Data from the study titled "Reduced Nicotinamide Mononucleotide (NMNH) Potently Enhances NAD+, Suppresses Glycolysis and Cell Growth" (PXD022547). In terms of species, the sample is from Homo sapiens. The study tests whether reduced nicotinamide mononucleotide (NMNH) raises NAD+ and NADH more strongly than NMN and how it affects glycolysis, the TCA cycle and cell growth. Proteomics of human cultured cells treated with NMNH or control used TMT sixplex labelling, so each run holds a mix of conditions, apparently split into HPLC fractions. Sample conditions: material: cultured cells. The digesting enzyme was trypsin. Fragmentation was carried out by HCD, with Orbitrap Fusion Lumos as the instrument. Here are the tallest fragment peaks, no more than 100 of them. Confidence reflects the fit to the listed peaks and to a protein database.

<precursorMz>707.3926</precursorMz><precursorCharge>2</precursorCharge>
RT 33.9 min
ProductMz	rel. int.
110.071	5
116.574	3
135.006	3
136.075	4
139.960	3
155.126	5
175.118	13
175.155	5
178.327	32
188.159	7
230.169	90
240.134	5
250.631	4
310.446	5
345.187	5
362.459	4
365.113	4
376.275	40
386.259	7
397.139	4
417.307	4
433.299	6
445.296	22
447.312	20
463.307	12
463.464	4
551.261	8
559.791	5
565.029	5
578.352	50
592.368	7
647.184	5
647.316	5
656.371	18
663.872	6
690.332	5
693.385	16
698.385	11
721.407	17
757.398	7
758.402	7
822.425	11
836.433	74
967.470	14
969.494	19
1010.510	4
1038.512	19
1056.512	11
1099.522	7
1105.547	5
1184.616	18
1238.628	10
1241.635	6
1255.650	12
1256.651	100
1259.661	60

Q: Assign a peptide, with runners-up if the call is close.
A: SK(tmt)FEDMAK(tmt)
Confidence: secure
Other possibilities: n/a

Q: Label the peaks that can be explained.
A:
m/z 230.169: tag ion
m/z 376.275: y1
m/z 417.307: a2
m/z 445.296: b2
m/z 447.312: y2
m/z 578.352: y3
m/z 592.368: b3
m/z 663.872: y7²⁺
m/z 693.385: y4
m/z 698.385: precursor-H2O²⁺
m/z 721.407: b4
m/z 822.425: y5
m/z 836.433: b5
m/z 967.470: b6
m/z 969.494: y6
m/z 1010.510: a7
m/z 1038.512: b7

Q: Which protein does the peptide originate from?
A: High mobility group protein B2 (HMGB2, P26583), residues 58 to 65.